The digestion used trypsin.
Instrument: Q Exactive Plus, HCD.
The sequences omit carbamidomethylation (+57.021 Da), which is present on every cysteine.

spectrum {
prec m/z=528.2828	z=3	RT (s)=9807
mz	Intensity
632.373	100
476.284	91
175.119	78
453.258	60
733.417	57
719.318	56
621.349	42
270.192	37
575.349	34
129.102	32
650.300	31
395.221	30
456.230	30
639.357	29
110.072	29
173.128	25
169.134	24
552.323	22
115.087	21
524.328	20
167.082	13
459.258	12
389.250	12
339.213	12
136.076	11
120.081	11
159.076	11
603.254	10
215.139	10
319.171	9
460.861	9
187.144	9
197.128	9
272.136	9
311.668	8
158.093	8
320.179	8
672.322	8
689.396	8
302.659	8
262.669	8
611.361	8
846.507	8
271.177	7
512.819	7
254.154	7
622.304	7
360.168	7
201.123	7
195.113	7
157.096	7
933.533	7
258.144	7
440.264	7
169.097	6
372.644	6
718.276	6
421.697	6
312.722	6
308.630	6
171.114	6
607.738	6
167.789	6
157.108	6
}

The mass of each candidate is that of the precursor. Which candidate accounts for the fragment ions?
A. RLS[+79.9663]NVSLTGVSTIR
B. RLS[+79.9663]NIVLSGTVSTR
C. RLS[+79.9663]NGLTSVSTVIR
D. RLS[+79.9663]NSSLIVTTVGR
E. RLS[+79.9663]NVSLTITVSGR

It is A, RLS[+79.9663]NVSLTGVSTIR. Matched b and y ions per candidate: 10 for A, 2 for B, 3 for C, 3 for D and 8 for E.

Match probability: 0.99
Peak annotations:
175.119 y1
389.250 y3
476.284 y4
575.349 y5
632.373 y6
733.417 y7
846.507 y8
933.533 y9
270.192 b2
650.300 b5
157.108 y1-H2O
158.093 y1-NH3
271.177 y2-NH3
459.258 y4-NH3
339.213 b3-H3PO4
453.258 b4-H3PO4
552.323 b5-H3PO4
639.357 b6-H3PO4
719.318 b6-H2O
320.179 b6-H3PO4++
360.168 b6-H2O++
622.304 a5
129.102 int(GV-CO)
157.096 int(GV)
159.076 int(TG)
173.128 int(SL-CO)
187.144 int(LT-CO)
197.128 int(LT-H2O)
201.123 int(SL)
215.139 int(LT)
258.144 int(TGV)